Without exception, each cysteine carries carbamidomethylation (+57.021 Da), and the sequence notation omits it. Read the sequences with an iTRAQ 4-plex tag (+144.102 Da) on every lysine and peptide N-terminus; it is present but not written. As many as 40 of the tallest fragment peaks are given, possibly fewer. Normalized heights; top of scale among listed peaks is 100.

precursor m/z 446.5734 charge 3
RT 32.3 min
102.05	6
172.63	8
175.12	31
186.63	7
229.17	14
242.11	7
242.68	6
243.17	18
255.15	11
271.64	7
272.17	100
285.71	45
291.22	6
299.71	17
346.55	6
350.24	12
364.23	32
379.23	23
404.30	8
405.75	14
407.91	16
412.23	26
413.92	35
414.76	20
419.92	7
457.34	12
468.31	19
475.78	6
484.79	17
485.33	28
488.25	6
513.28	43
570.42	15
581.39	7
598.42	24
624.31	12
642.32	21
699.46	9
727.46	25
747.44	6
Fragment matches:
  175.12 y1 +R
  272.17 y2 +P
  186.63 b2^2 +RA
  485.33 b3 +L
  243.17 b3^2
  598.42 b4 +L
  299.71 b4^2
  727.46 b5 +E
  364.23 b5^2
  414.76 b6^2 +T
  255.15 y2-17
  412.23 y4-98
  513.28 y5-98
  642.32 y6-98
  468.31 b3-17
  581.39 b4-17
  405.75 b6-18^2
  484.79 b8-98^2
  457.34 a3
  570.42 a4
  699.46 a5
  413.92 prec-98^3
  102.05 Imm-E
Candidates:
1. RALLETAS(+79.97)PR (almost certain, 99%)
Modified residues: phosphorylation on S8
Chemical formula: C51[13C]3H97N17[15N]O19P
Monoisotopic mass: 1336.6986 Da
Mass error: -0.2 ppm
Bond coverage: 7 of 9
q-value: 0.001

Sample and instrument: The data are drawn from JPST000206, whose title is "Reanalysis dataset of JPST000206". Sample: Homo sapiens. Quantitative phosphoproteomics comparing a metastatic clone of the colorectal cancer cell line HCT116 with its non-metastatic parent clone. Enzyme used for proteolysis: trypsin. The spectra were recorded on LTQ Orbitrap Velos.